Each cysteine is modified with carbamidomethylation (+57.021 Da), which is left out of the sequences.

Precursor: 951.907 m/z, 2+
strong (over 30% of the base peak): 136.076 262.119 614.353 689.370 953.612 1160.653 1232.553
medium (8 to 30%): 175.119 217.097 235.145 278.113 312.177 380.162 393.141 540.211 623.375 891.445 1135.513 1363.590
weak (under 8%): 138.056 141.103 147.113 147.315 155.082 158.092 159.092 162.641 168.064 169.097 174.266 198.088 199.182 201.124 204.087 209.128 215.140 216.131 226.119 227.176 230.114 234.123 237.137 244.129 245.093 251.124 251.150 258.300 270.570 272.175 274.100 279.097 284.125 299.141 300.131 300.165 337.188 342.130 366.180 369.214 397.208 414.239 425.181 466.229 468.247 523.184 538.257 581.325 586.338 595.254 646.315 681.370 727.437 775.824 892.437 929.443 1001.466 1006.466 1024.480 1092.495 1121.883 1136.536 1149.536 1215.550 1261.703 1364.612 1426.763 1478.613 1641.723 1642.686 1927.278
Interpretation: FNYDMPEDSDTYLHR 99%
Calculated mass: 1901.7890 Da
Intensity explained: 48%
Stretches of unproven order: F1-N2, S9-D10, T11-L13
Fragment ions: [(136.076, "imm Y"), (158.092, "y1-NH3"), (175.119, "y1"), (234.123, "a2"), (245.093, "b2-NH3"), (251.150, "internal LH"), (262.119, "b2"), (278.113, "internal NY"), (279.097, "internal YD"), (312.177, "y2"), (342.130, "internal PED"), (393.141, "internal NYD"), (425.181, "b3"), (523.184, "b4-NH3"), (540.211, "b4"), (689.370, "y5"), (891.445, "y7"), (1006.466, "y8"), (1135.513, "y9"), (1215.550, "y10-NH3"), (1232.553, "y10"), (1363.590, "y11"), (1478.613, "y12")]

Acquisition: Organism of origin: Homo sapiens. Which fragmentation method? HCD.